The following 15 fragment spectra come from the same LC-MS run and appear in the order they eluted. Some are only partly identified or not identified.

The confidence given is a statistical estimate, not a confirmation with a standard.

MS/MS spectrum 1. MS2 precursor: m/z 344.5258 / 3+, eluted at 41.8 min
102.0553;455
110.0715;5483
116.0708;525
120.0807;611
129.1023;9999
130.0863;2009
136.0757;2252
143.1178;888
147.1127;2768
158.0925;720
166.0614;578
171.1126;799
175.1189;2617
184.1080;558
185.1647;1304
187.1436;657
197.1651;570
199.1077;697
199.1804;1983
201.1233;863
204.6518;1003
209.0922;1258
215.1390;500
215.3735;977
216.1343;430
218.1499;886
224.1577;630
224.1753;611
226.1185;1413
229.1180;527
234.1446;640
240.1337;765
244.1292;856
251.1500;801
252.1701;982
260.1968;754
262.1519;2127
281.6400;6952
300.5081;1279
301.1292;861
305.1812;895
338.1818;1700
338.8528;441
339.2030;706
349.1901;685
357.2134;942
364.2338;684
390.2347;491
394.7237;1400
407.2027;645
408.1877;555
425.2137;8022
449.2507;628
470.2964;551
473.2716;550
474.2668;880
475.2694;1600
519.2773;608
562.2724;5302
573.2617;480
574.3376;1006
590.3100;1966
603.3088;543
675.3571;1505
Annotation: 110.0715 -> Imm-H, 136.0757 -> Imm-Y, 158.0925 -> y(1)-NH3, 175.1189 -> y(1), 216.1343 -> a(2), 226.1185 -> b(2)-H2O, 244.1292 -> b(2), 251.1500 -> internal IH, 262.1519 -> y(2), 281.6400 -> y(4)++, 301.1292 -> internal HY, 338.1818 -> y(5)++, 338.8528 -> precursor-NH3+++, 339.2030 -> b(3)-H2O, 357.2134 -> b(3), 364.2338 -> internal LIH, 394.7237 -> y(6)++, 407.2027 -> y(3)-H2O, 408.1877 -> y(3)-NH3, 425.2137 -> y(3), 470.2964 -> b(4), 562.2724 -> y(4), 675.3571 -> y(5)
Sequence: DKLIHYSR - 0.99
Monoisotopic mass: 1030.5560 Da
Matched intensity: 50%
Bond coverage: 6 of 7

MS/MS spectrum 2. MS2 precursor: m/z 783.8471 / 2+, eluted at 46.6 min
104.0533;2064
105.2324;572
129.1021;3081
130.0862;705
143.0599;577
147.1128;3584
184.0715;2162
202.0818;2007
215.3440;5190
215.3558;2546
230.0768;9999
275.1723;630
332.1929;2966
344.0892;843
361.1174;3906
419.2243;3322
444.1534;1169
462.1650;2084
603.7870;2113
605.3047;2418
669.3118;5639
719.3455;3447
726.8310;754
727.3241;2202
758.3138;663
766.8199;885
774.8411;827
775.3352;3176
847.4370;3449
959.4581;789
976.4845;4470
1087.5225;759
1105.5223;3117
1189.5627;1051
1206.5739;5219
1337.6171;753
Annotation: 104.0533 -> Imm-M, 129.1021 -> y(1)-H2O, 130.0862 -> y(1)-NH3, 147.1128 -> y(1), 275.1723 -> y(2), 332.1929 -> y(3), 419.2243 -> y(4), 605.3047 -> y(5), 719.3455 -> y(6), 774.8411 -> precursor-H2O++, 775.3352 -> precursor-NH3++, 847.4370 -> y(7), 959.4581 -> y(8)-NH3, 976.4845 -> y(8)
Sequence: N(+0.98)QMTDEKNWSGQK - 0.60; alternatively NQ(+0.98)MTDEKNWSGQK - 0.30

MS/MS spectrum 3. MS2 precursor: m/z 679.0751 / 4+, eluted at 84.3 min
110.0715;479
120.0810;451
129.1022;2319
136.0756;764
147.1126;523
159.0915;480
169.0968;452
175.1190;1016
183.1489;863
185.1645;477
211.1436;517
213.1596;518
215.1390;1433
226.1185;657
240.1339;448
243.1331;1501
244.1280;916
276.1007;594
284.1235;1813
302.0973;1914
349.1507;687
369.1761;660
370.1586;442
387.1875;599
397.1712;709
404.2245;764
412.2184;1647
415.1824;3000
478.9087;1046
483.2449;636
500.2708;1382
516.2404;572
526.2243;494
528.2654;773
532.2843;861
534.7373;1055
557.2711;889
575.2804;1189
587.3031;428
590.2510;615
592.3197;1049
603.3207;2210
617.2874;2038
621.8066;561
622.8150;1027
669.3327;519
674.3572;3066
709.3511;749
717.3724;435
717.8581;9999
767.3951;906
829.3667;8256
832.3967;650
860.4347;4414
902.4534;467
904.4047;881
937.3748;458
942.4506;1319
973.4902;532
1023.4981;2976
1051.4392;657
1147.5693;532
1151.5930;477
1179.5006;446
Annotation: 136.0756 -> Imm-Y, 159.0915 -> Imm-W, 169.0968 -> internal PA, 175.1190 -> y(1), 215.1390 -> a(2), 243.1331 -> b(2), 244.1280 -> internal KD, 276.1007 -> internal M(+15.99)Q, 284.1235 -> internal PAD, 404.2245 -> y(3), 412.2184 -> internal PADK, 478.9087 -> y(12)+++, 526.2243 -> b(9)++, 532.2843 -> y(4), 575.2804 -> internal PADKY, 587.3031 -> b(5), 590.2510 -> b(10)++, 603.3207 -> y(5), 669.3327 -> y(11)++, 674.3572 -> y(6), 709.3511 -> y(12)-NH3++, 717.8581 -> y(12)++, 767.3951 -> y(13)++, 860.4347 -> y(7), 904.4047 -> b(8), 1023.4981 -> y(8), 1051.4392 -> b(9), 1151.5930 -> y(9), 1179.5006 -> b(10)
Sequence: IEKDTMGEM(+15.99)QVPADKYWAAQTQR at M+1 - 0.90; alternatively IEKDTM(+15.99)GEMQVPADKYWAAQTQR at M+1 - 0.05
Monoisotopic mass: 2711.2683 Da
Matched intensity: 53%
Bond coverage: 15 of 22

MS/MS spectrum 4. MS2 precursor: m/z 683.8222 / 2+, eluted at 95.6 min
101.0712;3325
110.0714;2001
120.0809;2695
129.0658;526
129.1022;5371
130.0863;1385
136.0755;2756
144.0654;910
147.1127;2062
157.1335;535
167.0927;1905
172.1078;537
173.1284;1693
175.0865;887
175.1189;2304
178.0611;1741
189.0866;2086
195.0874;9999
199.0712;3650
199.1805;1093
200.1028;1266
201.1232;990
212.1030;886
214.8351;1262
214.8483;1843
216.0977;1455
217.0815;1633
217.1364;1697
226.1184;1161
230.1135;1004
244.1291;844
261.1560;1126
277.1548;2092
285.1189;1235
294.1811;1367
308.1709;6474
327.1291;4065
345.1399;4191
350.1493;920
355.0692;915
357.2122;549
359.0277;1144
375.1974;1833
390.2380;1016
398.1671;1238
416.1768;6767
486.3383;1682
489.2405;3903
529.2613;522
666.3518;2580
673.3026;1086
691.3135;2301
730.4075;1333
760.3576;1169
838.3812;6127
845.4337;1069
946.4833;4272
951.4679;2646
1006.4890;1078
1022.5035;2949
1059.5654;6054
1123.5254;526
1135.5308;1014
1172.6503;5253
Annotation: 101.0712 -> Imm-Q, 120.0809 -> Imm-F, 129.1022 -> y(1)-H2O, 130.0863 -> y(1)-NH3, 147.1127 -> y(1), 189.0866 -> a(2), 199.0712 -> b(2)-H2O, 217.0815 -> b(2), 244.1291 -> y(2)-NH3, 261.1560 -> y(2), 327.1291 -> b(3)-H2O, 345.1399 -> b(3), 375.1974 -> y(3), 398.1671 -> b(4)-H2O, 416.1768 -> b(4), 489.2405 -> y(4), 529.2613 -> b(5), 691.3135 -> y(5), 838.3812 -> y(6), 951.4679 -> y(7), 1022.5035 -> y(8)
Sequence: DTQAIFW(+15.99)NNNK - 0.90
Monoisotopic mass: 1365.6313 Da
Matched intensity: 43%
Bond coverage: 9 of 10

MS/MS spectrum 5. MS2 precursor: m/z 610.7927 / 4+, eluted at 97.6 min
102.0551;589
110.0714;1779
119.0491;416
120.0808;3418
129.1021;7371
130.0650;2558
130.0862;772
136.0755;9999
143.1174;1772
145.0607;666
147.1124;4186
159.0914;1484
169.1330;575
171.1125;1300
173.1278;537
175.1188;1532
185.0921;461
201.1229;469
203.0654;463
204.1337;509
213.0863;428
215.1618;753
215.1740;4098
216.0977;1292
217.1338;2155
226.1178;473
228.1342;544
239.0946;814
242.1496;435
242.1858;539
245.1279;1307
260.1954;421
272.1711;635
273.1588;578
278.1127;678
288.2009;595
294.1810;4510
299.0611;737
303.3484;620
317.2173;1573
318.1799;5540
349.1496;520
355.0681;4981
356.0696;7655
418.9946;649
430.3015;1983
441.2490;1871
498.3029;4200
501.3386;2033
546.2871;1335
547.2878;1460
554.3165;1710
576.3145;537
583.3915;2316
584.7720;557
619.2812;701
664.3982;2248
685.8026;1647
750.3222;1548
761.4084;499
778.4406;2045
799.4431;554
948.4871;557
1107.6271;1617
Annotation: 102.0551 -> Imm-E, 110.0714 -> Imm-H, 129.1021 -> y(1)-H2O, 130.0862 -> y(1)-NH3, 136.0755 -> Imm-Y, 147.1124 -> y(1), 169.1330 -> b(3)-H2O++, 216.0977 -> internal ASG, 242.1496 -> internal ALG, 242.1858 -> b(2), 260.1954 -> y(2), 317.2173 -> y(3), 349.1496 -> internal NYA, 430.3015 -> y(4), 501.3386 -> y(5), 584.7720 -> b(11)++, 619.2812 -> b(12)-H2O++, 664.3982 -> y(6), 685.8026 -> b(13)++, 750.3222 -> b(14)++, 778.4406 -> y(7)
Sequence: IKIEGHC(+57.02)DASGSDEYNYALGLK - 0.85; alternatively another sequence or form - 0.15
Monoisotopic mass: 2439.1376 Da
Matched intensity: 38%
Bond coverage: 11 of 21

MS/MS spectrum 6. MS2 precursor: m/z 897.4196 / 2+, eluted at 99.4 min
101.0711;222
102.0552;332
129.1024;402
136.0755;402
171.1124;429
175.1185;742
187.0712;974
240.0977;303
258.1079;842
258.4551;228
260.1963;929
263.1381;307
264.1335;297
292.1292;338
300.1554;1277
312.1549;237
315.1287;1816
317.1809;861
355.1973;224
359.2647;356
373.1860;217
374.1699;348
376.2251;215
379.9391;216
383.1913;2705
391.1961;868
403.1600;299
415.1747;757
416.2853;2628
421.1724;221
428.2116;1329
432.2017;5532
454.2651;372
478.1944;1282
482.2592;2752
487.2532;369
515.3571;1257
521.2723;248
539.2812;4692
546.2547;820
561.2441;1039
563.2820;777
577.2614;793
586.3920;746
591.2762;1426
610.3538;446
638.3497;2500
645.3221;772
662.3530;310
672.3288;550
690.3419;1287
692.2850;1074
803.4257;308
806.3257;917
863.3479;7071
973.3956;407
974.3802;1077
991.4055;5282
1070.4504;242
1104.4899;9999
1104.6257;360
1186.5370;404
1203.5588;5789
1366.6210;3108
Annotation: no assignments
Sequence: no peptide assigned

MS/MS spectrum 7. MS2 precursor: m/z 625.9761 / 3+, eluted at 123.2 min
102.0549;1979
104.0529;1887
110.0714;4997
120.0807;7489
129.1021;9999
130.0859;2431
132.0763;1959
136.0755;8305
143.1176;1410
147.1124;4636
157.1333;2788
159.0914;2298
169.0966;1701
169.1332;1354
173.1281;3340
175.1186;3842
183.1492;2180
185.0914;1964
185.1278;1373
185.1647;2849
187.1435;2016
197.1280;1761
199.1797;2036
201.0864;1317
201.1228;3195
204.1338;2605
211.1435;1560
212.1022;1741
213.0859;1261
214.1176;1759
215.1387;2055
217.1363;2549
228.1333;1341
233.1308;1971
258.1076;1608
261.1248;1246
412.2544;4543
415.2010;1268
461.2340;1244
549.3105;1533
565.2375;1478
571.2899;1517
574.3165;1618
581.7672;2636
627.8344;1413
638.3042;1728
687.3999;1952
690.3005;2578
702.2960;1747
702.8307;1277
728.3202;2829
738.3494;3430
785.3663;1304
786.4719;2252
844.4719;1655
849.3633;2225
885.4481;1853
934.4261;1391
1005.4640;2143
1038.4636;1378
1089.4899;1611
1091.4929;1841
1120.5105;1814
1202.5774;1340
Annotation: 102.0549 -> Imm-E, 104.0529 -> Imm-M, 110.0714 -> Imm-H, 120.0807 -> Imm-F, 129.1021 -> y(1)-H2O, 130.0859 -> y(1)-NH3, 136.0755 -> Imm-Y, 147.1124 -> y(1), 183.1492 -> a(2), 204.1338 -> y(2), 211.1435 -> b(2), 461.2340 -> y(4), 690.3005 -> y(6), 702.8307 -> y(12)++, 934.4261 -> y(8), 1005.4640 -> y(9)
Sequence: LPNFYHVAMINN(+0.98)EQGK - 0.65; alternatively LPNFYHVAMIN(+0.98)NEQGK - 0.30

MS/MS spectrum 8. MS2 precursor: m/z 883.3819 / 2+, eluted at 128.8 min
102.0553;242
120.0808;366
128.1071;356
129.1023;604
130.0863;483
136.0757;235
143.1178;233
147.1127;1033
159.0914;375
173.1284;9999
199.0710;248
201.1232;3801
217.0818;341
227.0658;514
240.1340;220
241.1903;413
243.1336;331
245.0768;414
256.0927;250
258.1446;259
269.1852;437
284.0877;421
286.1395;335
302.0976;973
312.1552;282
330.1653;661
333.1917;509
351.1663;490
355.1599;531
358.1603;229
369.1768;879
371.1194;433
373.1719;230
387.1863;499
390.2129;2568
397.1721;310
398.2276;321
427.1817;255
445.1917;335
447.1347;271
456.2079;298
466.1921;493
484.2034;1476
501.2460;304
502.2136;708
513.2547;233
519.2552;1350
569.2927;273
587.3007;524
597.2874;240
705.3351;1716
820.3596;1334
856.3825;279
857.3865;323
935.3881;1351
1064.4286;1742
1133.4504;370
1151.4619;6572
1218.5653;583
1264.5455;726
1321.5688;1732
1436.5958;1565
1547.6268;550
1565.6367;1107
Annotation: no assignments
Sequence: no peptide assigned

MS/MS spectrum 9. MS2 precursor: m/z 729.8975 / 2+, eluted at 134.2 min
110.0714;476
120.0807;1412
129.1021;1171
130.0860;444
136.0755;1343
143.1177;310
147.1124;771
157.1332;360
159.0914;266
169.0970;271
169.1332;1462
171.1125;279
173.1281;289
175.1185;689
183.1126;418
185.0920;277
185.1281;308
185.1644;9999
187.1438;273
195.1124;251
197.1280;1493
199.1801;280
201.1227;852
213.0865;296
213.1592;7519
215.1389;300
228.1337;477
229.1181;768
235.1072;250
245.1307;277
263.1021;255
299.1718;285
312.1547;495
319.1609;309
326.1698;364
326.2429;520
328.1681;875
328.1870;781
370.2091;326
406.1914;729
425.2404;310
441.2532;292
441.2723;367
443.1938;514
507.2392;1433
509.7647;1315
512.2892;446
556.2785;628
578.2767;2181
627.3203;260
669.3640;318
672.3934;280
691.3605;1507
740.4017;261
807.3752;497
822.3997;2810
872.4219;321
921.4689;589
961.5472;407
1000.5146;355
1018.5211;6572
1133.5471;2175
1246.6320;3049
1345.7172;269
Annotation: no assignments
Sequence: no peptide assigned

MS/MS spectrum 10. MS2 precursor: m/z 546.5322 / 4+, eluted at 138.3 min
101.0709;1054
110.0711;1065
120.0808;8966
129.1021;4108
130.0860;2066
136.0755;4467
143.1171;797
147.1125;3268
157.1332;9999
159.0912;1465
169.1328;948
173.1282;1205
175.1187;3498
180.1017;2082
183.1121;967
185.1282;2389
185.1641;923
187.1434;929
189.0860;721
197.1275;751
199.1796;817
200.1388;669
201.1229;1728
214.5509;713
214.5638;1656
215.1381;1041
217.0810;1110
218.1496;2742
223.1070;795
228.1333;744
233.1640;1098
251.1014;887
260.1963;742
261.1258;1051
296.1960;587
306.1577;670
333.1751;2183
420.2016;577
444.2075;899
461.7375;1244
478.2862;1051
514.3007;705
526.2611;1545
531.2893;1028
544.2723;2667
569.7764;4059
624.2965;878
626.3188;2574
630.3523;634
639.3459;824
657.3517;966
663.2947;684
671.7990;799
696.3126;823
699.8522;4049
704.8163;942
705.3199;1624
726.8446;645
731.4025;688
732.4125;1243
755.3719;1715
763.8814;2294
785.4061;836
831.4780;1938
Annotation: 101.0709 -> Imm-Q, 120.0808 -> Imm-F, 175.1187 -> y(1), 444.2075 -> internal N(+0.98)SIQ, 461.7375 -> y(7)++, 478.2862 -> y(3), 526.2611 -> y(8)++, 544.2723 -> b(5), 569.7764 -> y(9)++, 626.3188 -> y(10)++, 639.3459 -> b(6)-H2O, 657.3517 -> b(6), 699.8522 -> y(11)++, 755.3719 -> y(12)-NH3++, 763.8814 -> y(12)++, 785.4061 -> b(7)
Sequence: KVNN(+0.98)SIQFLSETVEDFRR - 0.50; alternatively KVN(+0.98)NSIQFLSETVEDFRR - 0.45

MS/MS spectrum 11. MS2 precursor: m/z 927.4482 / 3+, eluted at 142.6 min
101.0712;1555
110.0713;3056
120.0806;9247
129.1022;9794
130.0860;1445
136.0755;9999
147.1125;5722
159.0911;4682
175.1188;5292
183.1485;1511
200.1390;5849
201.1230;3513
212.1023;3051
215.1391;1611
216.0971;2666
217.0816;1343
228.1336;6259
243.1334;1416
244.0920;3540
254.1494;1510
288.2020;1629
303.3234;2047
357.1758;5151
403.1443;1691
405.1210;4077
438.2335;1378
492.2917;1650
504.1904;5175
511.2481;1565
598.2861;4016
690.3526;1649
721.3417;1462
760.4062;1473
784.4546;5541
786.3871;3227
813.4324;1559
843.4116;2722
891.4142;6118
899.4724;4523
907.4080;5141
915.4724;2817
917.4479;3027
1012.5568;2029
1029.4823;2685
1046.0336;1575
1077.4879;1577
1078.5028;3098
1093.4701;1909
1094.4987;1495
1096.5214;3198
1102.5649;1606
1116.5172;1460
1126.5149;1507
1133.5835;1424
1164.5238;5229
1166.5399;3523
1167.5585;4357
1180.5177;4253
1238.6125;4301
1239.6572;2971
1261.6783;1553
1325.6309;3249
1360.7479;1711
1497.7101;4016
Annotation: 159.0911 -> Imm-W, 175.1188 -> y(1), 288.2020 -> y(2), 843.4116 -> b(16)-NH3++, 891.4142 -> y(8), 1077.4879 -> y(9), 1164.5238 -> y(10)
Sequence: M(+15.99)RLEDVGVISAEDALSWGC(+57.02)TGPMLR at M+1 - 0.40; alternatively MRLEDVGVISAEDALSWGC(+57.02)TGPM(+15.99)LR at M+1 - 0.35; alternatively another sequence or form - 0.25

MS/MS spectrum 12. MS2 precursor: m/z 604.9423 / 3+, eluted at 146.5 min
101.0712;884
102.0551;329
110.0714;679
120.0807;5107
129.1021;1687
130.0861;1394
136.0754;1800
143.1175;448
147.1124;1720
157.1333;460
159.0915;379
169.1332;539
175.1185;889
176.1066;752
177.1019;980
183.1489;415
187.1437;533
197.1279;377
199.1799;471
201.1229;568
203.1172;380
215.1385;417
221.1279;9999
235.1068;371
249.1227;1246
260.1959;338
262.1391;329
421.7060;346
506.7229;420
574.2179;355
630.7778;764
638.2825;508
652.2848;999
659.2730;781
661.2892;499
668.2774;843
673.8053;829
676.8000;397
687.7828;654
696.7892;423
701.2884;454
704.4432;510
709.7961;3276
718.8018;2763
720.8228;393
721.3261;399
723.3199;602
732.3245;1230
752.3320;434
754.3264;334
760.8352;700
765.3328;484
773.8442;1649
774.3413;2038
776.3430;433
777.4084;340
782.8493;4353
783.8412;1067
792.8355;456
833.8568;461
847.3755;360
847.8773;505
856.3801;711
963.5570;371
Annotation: no assignments
Sequence: unknown

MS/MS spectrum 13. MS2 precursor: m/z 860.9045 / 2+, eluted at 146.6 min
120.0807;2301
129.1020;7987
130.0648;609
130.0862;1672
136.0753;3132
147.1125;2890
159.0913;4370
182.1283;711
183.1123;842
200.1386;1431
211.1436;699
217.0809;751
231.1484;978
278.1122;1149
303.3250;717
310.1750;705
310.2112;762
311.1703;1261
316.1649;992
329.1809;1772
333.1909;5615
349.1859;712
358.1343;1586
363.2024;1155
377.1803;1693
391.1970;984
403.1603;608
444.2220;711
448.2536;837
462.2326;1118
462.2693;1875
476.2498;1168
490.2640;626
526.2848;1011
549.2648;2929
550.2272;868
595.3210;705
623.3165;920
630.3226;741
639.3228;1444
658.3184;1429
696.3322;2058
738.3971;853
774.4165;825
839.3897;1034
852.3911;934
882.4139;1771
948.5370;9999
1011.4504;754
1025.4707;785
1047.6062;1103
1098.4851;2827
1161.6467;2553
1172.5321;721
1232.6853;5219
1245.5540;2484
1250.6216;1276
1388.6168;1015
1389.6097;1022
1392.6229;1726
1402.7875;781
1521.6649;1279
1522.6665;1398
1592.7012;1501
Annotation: no assignments
Sequence: no reliable match

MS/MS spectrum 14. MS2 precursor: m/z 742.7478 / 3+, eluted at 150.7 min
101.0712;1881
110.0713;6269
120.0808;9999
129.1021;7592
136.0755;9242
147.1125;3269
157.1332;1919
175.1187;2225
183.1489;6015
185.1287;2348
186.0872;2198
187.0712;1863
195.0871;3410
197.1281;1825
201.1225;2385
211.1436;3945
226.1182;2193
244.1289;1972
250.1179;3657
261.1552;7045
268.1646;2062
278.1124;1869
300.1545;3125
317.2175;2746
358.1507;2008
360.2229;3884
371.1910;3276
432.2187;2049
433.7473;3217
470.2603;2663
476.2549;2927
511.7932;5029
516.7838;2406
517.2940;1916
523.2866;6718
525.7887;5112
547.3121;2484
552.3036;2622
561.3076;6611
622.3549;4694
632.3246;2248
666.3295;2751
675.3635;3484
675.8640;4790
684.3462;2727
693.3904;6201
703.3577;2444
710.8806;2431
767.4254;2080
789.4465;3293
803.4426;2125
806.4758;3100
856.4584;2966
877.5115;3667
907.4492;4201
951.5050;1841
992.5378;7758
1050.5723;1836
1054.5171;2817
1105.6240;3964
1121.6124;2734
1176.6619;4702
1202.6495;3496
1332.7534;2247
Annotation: no assignments
Sequence: none found

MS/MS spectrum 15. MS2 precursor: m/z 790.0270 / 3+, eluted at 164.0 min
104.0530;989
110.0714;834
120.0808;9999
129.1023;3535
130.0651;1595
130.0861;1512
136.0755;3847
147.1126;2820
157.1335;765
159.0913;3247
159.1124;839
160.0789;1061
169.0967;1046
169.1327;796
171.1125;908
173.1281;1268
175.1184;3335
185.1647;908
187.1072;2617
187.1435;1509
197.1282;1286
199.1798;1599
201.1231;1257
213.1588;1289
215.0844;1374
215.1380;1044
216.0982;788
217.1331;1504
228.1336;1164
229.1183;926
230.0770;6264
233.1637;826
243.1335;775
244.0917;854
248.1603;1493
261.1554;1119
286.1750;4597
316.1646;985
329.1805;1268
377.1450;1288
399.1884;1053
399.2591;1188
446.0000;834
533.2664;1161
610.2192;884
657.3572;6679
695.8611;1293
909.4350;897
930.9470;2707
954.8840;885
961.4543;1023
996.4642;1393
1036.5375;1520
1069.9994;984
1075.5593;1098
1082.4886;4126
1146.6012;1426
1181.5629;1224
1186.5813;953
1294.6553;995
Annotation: 104.0530 -> Imm-M, 120.0808 -> Imm-F, 129.1023 -> y(1)-H2O, 130.0861 -> y(1)-NH3, 136.0755 -> Imm-Y, 147.1126 -> y(1), 230.0770 -> b(2), 248.1603 -> y(2), 286.1750 -> y(5)-NH3++, 377.1450 -> b(3), 930.9470 -> y(17)++, 996.4642 -> y(18)++, 1069.9994 -> y(19)++
Sequence: DNFMSSAEAVEYGLIDQVLTK + a calcium ion in place of two protons (+37.947 Da) (site open) - 0.40; alternatively another sequence or form - 0.60

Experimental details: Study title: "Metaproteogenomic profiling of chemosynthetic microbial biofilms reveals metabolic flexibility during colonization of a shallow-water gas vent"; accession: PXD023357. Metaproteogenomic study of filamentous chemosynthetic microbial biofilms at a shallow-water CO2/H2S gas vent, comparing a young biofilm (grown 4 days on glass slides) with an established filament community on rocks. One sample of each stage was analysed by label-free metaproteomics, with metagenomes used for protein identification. Sample conditions: organism: microbial mat metagenome (Epsilon- and Gammaproteobacteria); material: filamentous microbial biofilm; setting: shallow-water marine gas vent, about 3 m depth; extract: total protein, Laemmli buffer and urea, in-gel trypsin digest; method: label-free nanoLC-MS/MS, C18, Q Exactive HF, data-dependent acquisition. The proteins underwent trypsin digestion.